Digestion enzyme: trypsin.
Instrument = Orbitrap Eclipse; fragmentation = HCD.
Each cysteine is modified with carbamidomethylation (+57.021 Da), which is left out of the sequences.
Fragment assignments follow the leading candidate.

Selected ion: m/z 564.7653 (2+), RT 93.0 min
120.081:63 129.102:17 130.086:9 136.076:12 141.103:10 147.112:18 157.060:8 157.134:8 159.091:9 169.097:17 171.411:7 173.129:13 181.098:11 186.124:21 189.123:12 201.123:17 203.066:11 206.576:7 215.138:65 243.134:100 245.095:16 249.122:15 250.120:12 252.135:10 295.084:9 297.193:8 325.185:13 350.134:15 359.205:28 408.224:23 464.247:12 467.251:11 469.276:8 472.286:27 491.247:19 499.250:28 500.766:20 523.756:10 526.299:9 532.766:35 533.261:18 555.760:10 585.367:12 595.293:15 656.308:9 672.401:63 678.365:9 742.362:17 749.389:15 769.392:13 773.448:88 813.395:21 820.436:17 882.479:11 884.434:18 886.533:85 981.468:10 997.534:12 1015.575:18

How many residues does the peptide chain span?
Residue count: 10.

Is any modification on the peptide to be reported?
Yes. Mods: oxidation on M1 and oxidation on M8.

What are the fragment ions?
- 147.11: y1 +K
- 595.29: y5
- 742.36: y6 +F
- 813.40: y7 +A
- 884.43: y8 +A
- 491.25: y9++ +P
- 245.10: b2 +M(ox)P
- 129.10: y1-H2O
- 130.09: y1-NH3
- 678.37: y6-CH4SO
- 820.44: y8-CH4SO
- 181.10: b2-CH4SO
- 252.14: b3-CH4SO
- 532.77: p-CH4SO++
- 555.76: p-H2O++
- 120.08: imm. F

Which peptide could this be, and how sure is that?
M(ox)PAAFMGM(ox)LK
Conf.: 0.90
Could also be: M(ox)PAAFM(ox)GMLK (0.05)
Apparently also in the isolation window: IEITSLLPSR (2+, m/z 564.83): b2 243.13, y3 359.21, y4 472.29, y5 585.37, y6 672.40, y7 773.45, y8 886.53, y9 1015.58